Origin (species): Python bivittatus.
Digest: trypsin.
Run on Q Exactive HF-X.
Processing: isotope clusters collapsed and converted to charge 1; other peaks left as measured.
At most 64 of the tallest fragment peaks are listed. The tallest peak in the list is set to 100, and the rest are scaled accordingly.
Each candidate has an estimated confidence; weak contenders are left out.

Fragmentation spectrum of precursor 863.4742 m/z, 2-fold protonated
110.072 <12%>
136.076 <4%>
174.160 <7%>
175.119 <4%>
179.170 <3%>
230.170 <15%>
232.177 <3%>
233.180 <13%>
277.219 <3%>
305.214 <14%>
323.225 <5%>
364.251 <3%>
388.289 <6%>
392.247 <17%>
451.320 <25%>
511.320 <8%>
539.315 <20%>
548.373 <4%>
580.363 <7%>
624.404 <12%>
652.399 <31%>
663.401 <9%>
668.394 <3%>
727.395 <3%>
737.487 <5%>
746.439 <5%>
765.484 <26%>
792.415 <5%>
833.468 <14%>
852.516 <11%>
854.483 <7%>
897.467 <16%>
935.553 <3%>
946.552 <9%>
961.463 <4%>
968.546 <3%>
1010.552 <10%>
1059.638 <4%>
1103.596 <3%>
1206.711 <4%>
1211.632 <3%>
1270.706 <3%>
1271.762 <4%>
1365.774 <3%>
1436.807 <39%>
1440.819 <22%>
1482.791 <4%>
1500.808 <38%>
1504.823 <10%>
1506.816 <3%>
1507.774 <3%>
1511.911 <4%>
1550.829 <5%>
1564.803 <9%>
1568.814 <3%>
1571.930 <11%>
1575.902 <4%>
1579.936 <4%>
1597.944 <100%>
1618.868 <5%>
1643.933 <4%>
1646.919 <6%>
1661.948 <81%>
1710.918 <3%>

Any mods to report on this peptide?
Yes (a TMTpro tag on the N-terminus, oxidation on M6, oxidation on M7 and a TMTpro tag on K9).

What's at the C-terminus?
That is lysine (K).

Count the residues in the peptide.
It contains 9 residues.

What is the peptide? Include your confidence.
(tmtpro)-SFIISM(ox)M(ox)EK(tmtpro)
Reliability: almost certain, 99%

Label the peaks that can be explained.
b3 (652.399), b4 (765.484), y1 (451.320), b2 (539.315), b1 (392.247), y5-CH4SO (897.467), whole tag (305.214), a3 (624.404), b5 (852.516), y6-CH4SO (1010.552), y3-CH4SO (663.401), a2 (511.320), y2 (580.363), a4 (737.487), y5 (961.463), b8-CH4SO (1211.632), b6-CH4SO (935.553), a1 (364.251), y3 (727.395), y8-CH4SO (1270.706)

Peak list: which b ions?
b1, b2, b3, b4 and b5.

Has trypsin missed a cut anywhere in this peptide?
Missed cleavages: none.